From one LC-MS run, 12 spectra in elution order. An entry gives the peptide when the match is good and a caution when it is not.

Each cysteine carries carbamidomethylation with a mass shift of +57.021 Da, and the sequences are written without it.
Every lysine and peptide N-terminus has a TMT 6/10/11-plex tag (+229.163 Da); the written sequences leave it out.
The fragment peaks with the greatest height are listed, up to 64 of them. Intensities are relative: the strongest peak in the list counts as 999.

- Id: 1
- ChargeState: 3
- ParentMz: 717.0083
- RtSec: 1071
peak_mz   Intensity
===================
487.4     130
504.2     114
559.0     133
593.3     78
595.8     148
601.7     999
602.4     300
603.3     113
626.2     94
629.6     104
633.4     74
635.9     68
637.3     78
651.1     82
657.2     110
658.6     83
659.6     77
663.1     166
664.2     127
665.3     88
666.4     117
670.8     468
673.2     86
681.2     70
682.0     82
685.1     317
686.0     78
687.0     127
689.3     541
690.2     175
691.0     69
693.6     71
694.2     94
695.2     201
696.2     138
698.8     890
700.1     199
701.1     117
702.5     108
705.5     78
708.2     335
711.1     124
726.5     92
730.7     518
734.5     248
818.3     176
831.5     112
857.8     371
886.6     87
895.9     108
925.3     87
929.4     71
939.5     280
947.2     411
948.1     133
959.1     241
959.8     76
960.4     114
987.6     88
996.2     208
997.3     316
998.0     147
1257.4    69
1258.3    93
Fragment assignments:
601.7: y10^2+
666.4: y11^2+ +E
730.7: y12^2+ +E
689.3: b4
818.3: b5 +E
947.2: b6 +E
595.8: b8^2+ +SR
708.2: b10^2+ +PQ
857.8: b13^2+ +NAN
939.5: b14^2+ +Y
929.4: b6-H2O
711.1: p-H2O^3+
690.2: b4 M+1
948.1: b6 M+1
Sequence: QESDEESRPQNANYPR (99%)
Formula: C85[13C]4H138N27[15N]O34; Theoretical neutral mass: 2148.0035 Da; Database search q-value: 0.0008; Species: Homo sapiens; Order not fixed by the main ion series: Q1-D4, S7-R8, P9-Q10, N11-N13, P15-R16

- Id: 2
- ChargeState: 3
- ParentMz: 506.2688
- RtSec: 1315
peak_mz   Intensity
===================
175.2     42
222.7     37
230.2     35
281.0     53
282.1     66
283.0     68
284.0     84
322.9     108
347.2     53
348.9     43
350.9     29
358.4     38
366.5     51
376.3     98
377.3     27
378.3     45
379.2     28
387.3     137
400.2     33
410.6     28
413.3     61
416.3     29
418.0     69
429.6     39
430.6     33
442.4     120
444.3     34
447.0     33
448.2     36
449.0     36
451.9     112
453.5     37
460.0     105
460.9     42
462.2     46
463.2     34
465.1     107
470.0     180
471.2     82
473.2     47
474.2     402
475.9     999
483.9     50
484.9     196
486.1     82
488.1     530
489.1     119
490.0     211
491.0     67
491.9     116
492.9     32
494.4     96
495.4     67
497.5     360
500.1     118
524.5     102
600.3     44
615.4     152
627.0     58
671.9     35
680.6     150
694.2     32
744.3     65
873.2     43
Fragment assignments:
175.2: y1 +R
444.3: y3 +RL
322.9: y5^2+ +AE
451.9: y7^2+ +EE
358.4: b1 +Q
744.3: b4 +QEE
671.9: b9^2+
387.3: y6^2+ or y9^3+
615.4: b3 or b8^2+
Sequence: QQEEEAERLR (90%)
Formula: C59[13C]4H106N19[15N]O23; Theoretical neutral mass: 1515.7844 Da; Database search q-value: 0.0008; Species: Homo sapiens; Order not fixed by the main ion series: Q2-E3, A6-E7, R8-L9

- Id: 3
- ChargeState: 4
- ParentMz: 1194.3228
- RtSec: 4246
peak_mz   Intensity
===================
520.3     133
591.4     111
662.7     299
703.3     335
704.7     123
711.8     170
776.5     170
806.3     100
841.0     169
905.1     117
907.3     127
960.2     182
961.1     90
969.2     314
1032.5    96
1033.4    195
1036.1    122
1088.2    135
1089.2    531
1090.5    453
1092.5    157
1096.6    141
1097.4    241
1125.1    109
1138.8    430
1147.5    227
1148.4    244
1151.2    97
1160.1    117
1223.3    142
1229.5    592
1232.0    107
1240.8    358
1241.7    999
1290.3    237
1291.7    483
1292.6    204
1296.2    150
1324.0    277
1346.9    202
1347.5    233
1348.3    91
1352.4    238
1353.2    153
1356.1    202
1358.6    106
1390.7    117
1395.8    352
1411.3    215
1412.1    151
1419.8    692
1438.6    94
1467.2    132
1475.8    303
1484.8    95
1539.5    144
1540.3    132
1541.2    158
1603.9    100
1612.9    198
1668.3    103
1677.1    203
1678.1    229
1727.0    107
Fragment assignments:
520.3: y3 +GSK
591.4: y4 +A
806.3: y6 +SQ
907.3: y7 +T
1092.5: y16^2+
1240.8: y19^2+ +PAE
1291.7: y20^2+ +T
1356.1: y21^2+ +Q
1419.8: y22^2+ +Q
1032.5: y24^3+ +QQ
1677.1: y26^2+ +EE
1229.5: y29^3+ +PHV
703.3: b4
1089.2: b7 +QEE
711.8: b10^2+ +PHV
776.5: b11^2+ +E
841.0: b12^2+ +E
905.1: b13^2+ +Q
969.2: b14^2+ +Q
1147.5: b17^2+ +QQT
1296.2: b20^2+ +PAE
1353.2: b21^2+ +N
1467.2: b35^3+
1232.0: b19^2+ or y19-H2O^2+
Sequence: MQVDQEEPHVEEQQQQTPAENKAESEEMETSQAGSK (99%)
Formula: C188[13C]12H320N51[15N]3O76S2; Theoretical neutral mass: 4773.2590 Da; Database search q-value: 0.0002; Species: Homo sapiens; Order not fixed by the main ion series: M1-D4, Q5-E7, P8-V10, P18-E20, K22-E29, S31-Q32, G34-S35

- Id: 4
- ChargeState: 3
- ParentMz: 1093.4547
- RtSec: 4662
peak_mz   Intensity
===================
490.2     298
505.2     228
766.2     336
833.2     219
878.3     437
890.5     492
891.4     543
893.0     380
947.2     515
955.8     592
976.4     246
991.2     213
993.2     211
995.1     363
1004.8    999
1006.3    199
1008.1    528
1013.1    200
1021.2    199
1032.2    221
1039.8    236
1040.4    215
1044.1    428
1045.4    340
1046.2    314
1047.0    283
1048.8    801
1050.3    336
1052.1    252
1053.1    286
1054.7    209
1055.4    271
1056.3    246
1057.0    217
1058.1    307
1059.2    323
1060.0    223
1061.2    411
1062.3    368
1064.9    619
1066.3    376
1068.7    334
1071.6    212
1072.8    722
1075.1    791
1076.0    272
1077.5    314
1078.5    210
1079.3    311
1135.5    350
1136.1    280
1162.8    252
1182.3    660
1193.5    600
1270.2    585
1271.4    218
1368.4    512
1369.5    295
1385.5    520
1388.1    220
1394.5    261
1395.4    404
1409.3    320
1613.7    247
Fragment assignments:
490.2: y2 +NK
893.0: y5 +CQD
1008.1: y6 +D
1270.2: y8 +FD
1385.5: y9 +D
1613.7: y11 +DI
955.8: y13^2+ +HC
1048.8: y15^2+ +GE
766.2: b4
1182.3: b8
1368.4: b10 +GE
833.2: b12^2+ +HC
890.5: b13^2+ +D
947.2: b14^2+ +I
1004.8: b15^2+ +D
1136.1: b17^2+ +FD
1193.5: b18^2+ +D
1395.4: b21^2+ +CQD
991.2: y6-NH3
1039.8: y15-H2O^2+
1271.4: y8 M+1
1369.5: b10 M+1
Sequence: CDCTPGYVGEHCDIDFDDCQDNK (99%)
Formula: C128[13C]8H202N34[15N]2O50S4; Theoretical neutral mass: 3277.3462 Da; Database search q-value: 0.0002; Species: Homo sapiens; Order not fixed by the main ion series: C1-T4, P5-V8, G9-E10, H11-C12, F16-D17, C19-D21, N22-K23

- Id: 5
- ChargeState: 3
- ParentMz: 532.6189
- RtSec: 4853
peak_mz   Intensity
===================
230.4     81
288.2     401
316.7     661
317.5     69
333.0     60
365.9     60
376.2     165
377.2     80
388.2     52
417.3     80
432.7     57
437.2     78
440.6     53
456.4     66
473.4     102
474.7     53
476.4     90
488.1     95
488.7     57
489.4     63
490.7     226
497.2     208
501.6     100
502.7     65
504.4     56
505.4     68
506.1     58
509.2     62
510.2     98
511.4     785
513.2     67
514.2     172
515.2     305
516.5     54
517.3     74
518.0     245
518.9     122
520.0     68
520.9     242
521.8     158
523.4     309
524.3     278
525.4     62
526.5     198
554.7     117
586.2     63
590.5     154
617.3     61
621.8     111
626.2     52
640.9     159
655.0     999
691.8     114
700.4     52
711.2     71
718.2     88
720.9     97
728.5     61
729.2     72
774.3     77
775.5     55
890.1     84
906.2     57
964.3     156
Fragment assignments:
288.2: y2 +LR
417.3: y3 +E
488.1: y4 +A
617.3: y5 +E
718.2: y6 +T
517.3: b2 +RM
316.7: b3^2+ +D
490.7: b6^2+ +VFT
554.7: b7^2+ +E
590.5: b8^2+ +A
655.0: b9^2+ +E
489.4: a2
Sequence: RMDVFTEAELR (99%)
Formula: C66[13C]4H115N18[15N]O21S; Theoretical neutral mass: 1594.8340 Da; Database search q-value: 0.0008; Species: Homo sapiens; Order not fixed by the main ion series: R1-M2, V4-F5, L10-R11

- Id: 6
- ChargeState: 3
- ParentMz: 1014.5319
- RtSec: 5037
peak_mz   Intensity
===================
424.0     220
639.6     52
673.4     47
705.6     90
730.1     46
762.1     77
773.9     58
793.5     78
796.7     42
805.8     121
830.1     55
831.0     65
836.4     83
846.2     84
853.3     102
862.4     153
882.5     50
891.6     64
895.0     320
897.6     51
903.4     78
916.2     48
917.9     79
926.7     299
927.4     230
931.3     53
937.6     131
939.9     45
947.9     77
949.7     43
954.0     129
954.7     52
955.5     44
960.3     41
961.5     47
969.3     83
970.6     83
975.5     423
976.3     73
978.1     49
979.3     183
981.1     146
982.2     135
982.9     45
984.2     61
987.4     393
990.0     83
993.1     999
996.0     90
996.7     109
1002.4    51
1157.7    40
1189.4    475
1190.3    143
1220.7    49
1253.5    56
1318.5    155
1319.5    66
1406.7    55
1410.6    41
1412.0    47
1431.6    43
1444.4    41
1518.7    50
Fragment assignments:
1189.4: y9
1318.5: y10 +E
1431.6: y11 +I
1518.7: y12 +S
882.5: y14^2+ +MN
846.2: b4
424.0: b4^2+
903.4: b5 +G
1002.4: b6 +V
639.6: b8^2+ +M[+15.9949]E
705.6: b9^2+ +M
805.8: b11^2+ +NS
862.4: b12^2+ +I
926.7: b13^2+ +E
975.5: b14^2+ +P
836.4: b17^3+ +AKE
937.6: b20^3+ +TTT
853.3: b12-H2O^2+
1190.3: y9 M+1
1319.5: y10 M+1
Sequence: SGKDGVM[+15.9949]EMNSIEPAKETTTNV (75%); or SGKDGVMEM[+15.9949]NSIEPAKETTTNV (15%)
The doubt is over which residue is modified.
Species: Homo sapiens

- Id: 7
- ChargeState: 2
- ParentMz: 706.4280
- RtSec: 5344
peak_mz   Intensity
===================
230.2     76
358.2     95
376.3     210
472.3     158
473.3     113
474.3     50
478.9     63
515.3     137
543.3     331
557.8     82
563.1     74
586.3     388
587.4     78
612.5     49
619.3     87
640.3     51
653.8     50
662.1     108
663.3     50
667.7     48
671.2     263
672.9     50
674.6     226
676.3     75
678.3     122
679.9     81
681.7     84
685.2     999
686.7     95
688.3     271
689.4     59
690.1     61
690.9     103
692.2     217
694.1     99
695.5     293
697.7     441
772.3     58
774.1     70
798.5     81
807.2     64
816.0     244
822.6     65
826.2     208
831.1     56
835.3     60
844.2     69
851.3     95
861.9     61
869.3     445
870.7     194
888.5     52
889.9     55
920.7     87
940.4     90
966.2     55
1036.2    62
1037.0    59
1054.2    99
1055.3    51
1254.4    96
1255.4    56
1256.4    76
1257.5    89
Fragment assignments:
376.3: y1 +K
586.3: y3 +PL
772.3: y4 +W
869.3: y5 +P
940.4: y6 +A
358.2: b1 +Q
472.3: b2 +N
543.3: b3 +A
640.3: b4 +P
826.2: b5 +W
515.3: a3
697.7: p-H2O^2+
587.4: y3 M+1
Sequence: QNAPWPLK (99%)
Formula: C61[13C]8H108N14[15N]2O15; Theoretical neutral mass: 1410.8389 Da; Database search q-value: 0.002; Species: Homo sapiens; Order not fixed by the main ion series: P6-L7

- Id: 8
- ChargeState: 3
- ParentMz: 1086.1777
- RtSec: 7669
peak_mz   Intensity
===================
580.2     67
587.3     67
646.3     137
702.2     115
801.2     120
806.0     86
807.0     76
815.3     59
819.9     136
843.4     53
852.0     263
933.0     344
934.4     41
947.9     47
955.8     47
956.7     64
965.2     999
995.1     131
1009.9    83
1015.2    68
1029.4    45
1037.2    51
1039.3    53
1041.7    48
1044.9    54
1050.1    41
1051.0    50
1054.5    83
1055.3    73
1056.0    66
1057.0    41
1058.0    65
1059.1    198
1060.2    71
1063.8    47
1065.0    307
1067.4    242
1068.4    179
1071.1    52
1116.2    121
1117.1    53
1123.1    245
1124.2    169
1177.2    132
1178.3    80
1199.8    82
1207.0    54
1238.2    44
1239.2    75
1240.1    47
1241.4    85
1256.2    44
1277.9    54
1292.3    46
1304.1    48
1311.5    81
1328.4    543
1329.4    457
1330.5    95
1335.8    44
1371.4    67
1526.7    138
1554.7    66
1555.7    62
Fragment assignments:
1123.1: y9
1238.2: y10 +D
852.0: y14^2+
965.2: y16^2+ +PE
1277.9: y22^2+
702.2: b4
815.3: b5 +I
1015.2: b7 +SL
1328.4: b10 +TPD
1554.7: b12 +PE
1009.9: b16^2+
1067.4: b17^2+ +D
1116.2: b8 or b18^2+
1124.2: y9 M+1
1329.4: b10 M+1
1555.7: b12 M+1
Sequence: ELDDISLTPDPEPTHEDPNYLM[+15.9949]ANER (90%)
Formula: C136[13C]4H215N34[15N]O52S; Theoretical neutral mass: 3255.5081 Da; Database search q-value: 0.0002; Species: Homo sapiens; Order not fixed by the main ion series: E1-D4, S6-L7, T8-D10, P11-E12, P13-E16, P18-R26

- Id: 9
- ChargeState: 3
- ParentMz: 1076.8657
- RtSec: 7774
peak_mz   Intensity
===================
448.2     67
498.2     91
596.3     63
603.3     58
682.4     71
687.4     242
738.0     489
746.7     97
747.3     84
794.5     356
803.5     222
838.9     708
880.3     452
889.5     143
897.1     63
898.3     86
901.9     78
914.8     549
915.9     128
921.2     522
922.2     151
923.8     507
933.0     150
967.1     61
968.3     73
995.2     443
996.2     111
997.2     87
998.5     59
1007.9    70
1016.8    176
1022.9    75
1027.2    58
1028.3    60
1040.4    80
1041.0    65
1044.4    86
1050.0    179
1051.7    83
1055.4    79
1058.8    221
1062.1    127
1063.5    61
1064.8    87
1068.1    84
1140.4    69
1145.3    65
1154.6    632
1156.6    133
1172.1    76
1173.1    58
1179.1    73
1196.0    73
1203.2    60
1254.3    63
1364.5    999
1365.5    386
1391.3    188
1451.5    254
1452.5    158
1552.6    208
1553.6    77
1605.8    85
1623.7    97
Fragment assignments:
448.2: y4
921.2: y8
1068.1: y9 +F
1364.5: y12 +PAQ
1451.5: y13 +S
1552.6: y14 +T
1623.7: y15 +A
995.2: b7
498.2: b7^2+
603.3: b9^2+ +PL
746.7: b12^2+ +SVT
1605.8: b13 +L
838.9: b14^2+ +A
889.5: b15^2+ +T
933.0: b16^2+ +S
1016.8: b18^2+ +PA
1154.6: b20^2+ +QF
1203.2: b21^2+ +P
1391.3: b24^2+ +CTD
880.3: b15-H2O^2+
923.8: b16-H2O^2+
1007.9: b18-H2O^2+
803.5: b13^2+ or y15-H2O^2+
922.2: y8 M+1
996.2: b7 M+1
1365.5: y12 M+1
1452.5: y13 M+1
1553.6: y14 M+1
Sequence: GEHTQNVPLSVTLATSPAQFPCTDGTDR (90%)
Formula: C134[13C]4H219N38[15N]O48S; Theoretical neutral mass: 3227.5720 Da; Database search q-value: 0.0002; Species: Homo sapiens; Order not fixed by the main ion series: G1-V7, P8-L9, S10-T12, P17-A18, C22-D24, G25-R28

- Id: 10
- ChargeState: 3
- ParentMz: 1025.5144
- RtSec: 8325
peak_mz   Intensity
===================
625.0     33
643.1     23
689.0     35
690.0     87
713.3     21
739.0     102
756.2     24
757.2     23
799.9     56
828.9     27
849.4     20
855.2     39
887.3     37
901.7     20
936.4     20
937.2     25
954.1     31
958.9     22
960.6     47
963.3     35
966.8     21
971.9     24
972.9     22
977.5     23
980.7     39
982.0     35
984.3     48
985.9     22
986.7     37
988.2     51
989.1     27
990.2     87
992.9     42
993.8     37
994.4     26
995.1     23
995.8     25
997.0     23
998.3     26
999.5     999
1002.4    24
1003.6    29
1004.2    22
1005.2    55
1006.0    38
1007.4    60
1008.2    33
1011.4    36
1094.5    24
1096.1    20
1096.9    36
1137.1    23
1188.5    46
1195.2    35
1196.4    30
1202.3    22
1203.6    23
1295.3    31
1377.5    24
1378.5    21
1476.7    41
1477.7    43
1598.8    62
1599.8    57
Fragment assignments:
713.3: y4
887.3: y6 +SS
1598.8: y13
799.9: y13^2+
1476.7: b11
739.0: b11^2+
1094.5: b18^2+
1477.7: b11 M+1
1599.8: y13 M+1
Sequence: RPFFEEAAAEVPSPDSEVSSYSSK (90%)
Formula: C131[13C]8H210N30[15N]2O46; Theoretical neutral mass: 3073.5286 Da; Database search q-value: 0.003; Species: Homo sapiens; Order not fixed by the main ion series: R1-V11, P12-V18, Y21-K24

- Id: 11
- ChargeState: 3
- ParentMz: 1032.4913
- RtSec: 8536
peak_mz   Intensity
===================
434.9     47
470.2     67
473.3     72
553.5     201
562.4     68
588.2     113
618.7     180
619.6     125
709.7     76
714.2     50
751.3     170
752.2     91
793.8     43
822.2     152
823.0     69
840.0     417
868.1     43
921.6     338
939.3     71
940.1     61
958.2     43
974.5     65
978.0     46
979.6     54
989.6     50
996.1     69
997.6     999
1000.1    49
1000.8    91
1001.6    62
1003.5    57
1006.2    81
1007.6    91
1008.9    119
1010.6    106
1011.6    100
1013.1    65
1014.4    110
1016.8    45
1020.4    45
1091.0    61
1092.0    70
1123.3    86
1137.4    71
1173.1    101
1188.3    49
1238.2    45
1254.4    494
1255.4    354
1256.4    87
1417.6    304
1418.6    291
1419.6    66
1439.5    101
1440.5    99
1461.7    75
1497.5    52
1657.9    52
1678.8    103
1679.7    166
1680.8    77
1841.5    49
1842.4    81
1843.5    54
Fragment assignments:
473.3: y4
588.2: y5 +D
751.3: y6 +Y
822.2: y7 +A
1123.3: y9 +DW
562.4: y9^2+
1439.5: y13
1678.8: y16 +PAA
840.0: y16^2+
921.6: y17^2+ +Y
714.2: b4
939.3: b7 +PGA
1417.6: b11
1137.4: b20^2+
1173.1: b21^2+ +A
1254.4: b22^2+ or b10
752.2: y6 M+1
823.0: y7 M+1
1418.6: b11 M+1
1440.5: y13 M+1
Sequence: YTYGPGATTIYPAAGGSDDWAYDQGIR (99%)
Formula: C137[13C]4H200N33[15N]O45; Theoretical neutral mass: 3094.4511 Da; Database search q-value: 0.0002; Species: Homo sapiens; Order not fixed by the main ion series: Y1-G4, P5-A7, T8-I10, P12-A14, G15-D18, D19-W20, Q24-R27

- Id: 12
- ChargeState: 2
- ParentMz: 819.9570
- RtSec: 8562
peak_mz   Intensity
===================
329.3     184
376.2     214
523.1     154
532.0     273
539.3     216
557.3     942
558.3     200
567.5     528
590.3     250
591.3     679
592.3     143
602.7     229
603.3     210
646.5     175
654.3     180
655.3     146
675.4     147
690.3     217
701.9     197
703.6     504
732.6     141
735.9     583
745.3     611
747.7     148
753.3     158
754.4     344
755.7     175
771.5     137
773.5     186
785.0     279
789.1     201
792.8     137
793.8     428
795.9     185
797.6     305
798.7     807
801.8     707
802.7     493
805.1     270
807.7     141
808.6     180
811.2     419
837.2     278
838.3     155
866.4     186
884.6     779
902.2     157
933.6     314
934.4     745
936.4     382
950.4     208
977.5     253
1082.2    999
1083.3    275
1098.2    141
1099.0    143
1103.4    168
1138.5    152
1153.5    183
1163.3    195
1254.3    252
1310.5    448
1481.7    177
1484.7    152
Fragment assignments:
557.3: y5
773.5: y7 +TD
936.4: y8 +Y
1310.5: y11 +FNI
329.3: b1 +V
590.3: b3 +FN
703.6: b4 +I
866.4: b5 +Y
1153.5: b8 +TDA
539.3: y5-H2O
654.3: y6-H2O
950.4: b6-NH3
675.4: a4
811.2: p-H2O^2+
558.3: y5 M+1
Sequence: VFNIYTDATPLR (99%)
Formula: C73[13C]4H120N17[15N]O21; Theoretical neutral mass: 1637.8980 Da; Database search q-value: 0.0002; Species: Homo sapiens; Order not fixed by the main ion series: F2-N3, T6-D7, T9-R12

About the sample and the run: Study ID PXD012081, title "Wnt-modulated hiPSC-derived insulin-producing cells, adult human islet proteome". Sample origin: Homo sapiens. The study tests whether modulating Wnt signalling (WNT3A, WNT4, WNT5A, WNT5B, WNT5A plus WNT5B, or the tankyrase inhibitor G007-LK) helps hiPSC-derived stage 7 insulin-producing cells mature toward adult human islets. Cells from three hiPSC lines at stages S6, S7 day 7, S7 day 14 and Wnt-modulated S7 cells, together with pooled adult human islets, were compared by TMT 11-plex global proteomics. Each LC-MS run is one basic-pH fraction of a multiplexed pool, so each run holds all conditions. Recorded for this sample: run type: fraction series; material: hiPSC-derived pancreatic endocrine cells and adult pancreatic islets (mixed in TMT pool); extract: basic pH reversed-phase peptide fraction. The digesting enzyme was trypsin. Setup: Orbitrap Fusion, CID. Fragments were measured at unit resolution, so match them within 0.5 m/z.